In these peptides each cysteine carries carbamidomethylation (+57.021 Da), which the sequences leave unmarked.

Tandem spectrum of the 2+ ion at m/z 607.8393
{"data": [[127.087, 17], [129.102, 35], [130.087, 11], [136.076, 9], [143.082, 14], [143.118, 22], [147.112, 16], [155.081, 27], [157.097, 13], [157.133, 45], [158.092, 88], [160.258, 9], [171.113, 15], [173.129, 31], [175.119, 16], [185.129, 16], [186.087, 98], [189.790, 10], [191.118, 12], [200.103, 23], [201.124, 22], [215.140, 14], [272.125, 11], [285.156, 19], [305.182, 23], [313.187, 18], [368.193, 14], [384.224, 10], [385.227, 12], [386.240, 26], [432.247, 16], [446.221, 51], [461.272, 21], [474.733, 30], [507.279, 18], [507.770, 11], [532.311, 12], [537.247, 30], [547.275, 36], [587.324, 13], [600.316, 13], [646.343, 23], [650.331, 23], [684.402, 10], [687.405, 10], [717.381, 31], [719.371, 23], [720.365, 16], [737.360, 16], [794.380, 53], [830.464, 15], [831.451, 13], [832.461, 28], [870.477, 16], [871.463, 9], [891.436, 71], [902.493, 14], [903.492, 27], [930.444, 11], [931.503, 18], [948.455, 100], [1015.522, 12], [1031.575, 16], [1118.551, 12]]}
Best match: ALQAIDAAGVTGK
Estimated confidence: high
Other possibilities: none in contention
Calculated monoisotopic mass: 1213.6667 Da
Bond coverage: 7 of 12
From protein: Phosphoenolpyruvate carboxylase (ppc, Q1LJQ3)
Position in protein: 186-198
Taxon: Cupriavidus metallidurans
Order not shown by the fragments: A1-L2, I5-A7, G9-V10, T11-G12
Annotation: {"a2+": 157.133, "y1-H2O+": 129.102, "y4-H2O+": 386.240, "y3+": 305.182, "y5+": 461.272, "b3+": 313.187, "y1+": 147.112, "b2+": 185.129, "y10+": 902.493, "y9+": 831.451, "y6+": 532.311, "y1-NH3+": 130.087, "b4+": 384.224}

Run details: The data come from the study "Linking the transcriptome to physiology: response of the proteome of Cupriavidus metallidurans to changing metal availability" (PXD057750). Taxon: Cupriavidus metallidurans CH34. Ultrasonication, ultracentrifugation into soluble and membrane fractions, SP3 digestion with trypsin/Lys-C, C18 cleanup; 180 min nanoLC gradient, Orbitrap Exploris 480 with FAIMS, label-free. Experimental condition: medium: Tris-buffered mineral salt medium with sodium gluconate. Peptides were generated by digestion with trypsin. Fragment spectra were generated by HCD and measured on Orbitrap Exploris 480.